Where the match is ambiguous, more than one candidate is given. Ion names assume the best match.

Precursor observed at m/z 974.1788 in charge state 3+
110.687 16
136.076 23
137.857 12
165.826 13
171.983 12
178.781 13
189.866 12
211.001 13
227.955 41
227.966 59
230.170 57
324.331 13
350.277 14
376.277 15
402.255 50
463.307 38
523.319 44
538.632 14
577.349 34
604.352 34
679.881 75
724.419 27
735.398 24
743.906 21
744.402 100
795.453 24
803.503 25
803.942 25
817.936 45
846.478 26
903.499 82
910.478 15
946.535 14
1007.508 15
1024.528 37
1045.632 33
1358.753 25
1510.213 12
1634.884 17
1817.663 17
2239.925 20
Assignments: 136.076 Y immonium; 230.170 intact tag; 376.277 y1; 402.255 b3++; 463.307 y2; 523.319 b5++; 577.349 y3; 679.881 b8++; 724.419 y4; 735.398 b9-H2O++; 744.402 b9++; 795.453 y5; 803.503 b3; 817.936 b10++; 910.478 y6; 1007.508 y7-NH3; 1024.528 y7; 1045.632 b5; 1358.753 b8; 1634.884 b10
Best hit: (tmt)-TK(tmt)DIEPTDEFYVNDAFNSK(tmt)
Assignment confidence: 99%
Precursor error: +1.2 ppm
Matched intensity: 60%
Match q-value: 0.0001

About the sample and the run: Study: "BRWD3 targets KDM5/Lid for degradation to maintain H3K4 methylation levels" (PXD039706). Species: Drosophila melanogaster. Sample conditions: material: embryos; time: 18-24 h after egg laying; extract: anti-HA immunoprecipitation; mixed conditions: BRWD3-HA IP and Oregon-R control IP, 3 replicates each. Proteins were digested with trypsin. The instrument was Orbitrap Fusion, and the fragmentation method was HCD.